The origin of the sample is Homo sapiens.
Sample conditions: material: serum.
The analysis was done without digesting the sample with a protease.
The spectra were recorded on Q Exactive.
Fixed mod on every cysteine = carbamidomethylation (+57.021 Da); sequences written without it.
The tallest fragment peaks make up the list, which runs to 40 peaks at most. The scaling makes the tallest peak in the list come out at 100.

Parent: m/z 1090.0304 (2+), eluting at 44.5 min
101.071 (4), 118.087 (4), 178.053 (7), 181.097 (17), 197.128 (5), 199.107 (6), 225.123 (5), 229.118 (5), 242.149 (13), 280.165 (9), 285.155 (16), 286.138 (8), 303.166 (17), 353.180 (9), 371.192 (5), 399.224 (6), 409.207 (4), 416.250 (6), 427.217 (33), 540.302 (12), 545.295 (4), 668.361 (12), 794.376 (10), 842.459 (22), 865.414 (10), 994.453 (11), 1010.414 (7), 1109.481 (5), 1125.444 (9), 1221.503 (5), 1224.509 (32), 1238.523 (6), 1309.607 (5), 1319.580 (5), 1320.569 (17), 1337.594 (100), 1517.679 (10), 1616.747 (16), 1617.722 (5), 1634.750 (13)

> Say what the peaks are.
- 101.071: imm. Q
- 118.087: y1
- 181.097: int. PT-H2O
- 197.128: b2
- 199.107: int. PT
- 229.118: int. DL
- 242.149: int. LQ
- 285.155: y3-H2O
- 286.138: y3-NH3
- 303.166: y3
- 353.180: int. ELQ-H2O
- 371.192: int. ELQ
- 399.224: y4-NH3
- 416.250: y4
- 427.217: int. DLPT
- 540.302: int. PTVEL
- 545.295: y5
- 668.361: int. PTVELQ
- 794.376: b8
- 842.459: y8
- 865.414: b9
- 994.453: b10
- 1109.481: b11
- 1224.509: b12
- 1319.580: b13-H2O
- 1320.569: b13-NH3
- 1337.594: b13
- 1517.679: b15-H2O
- 1616.747: b16-H2O
- 1617.722: b16-NH3
- 1634.750: b16

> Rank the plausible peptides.
VPPNNSNAAEDDLPTVELQGV
Probability: 0.99

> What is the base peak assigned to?
You are looking at b13 at m/z 1337.594, which corresponds to the first 13 residues (VPPNNSNAAEDDL), charge 1+.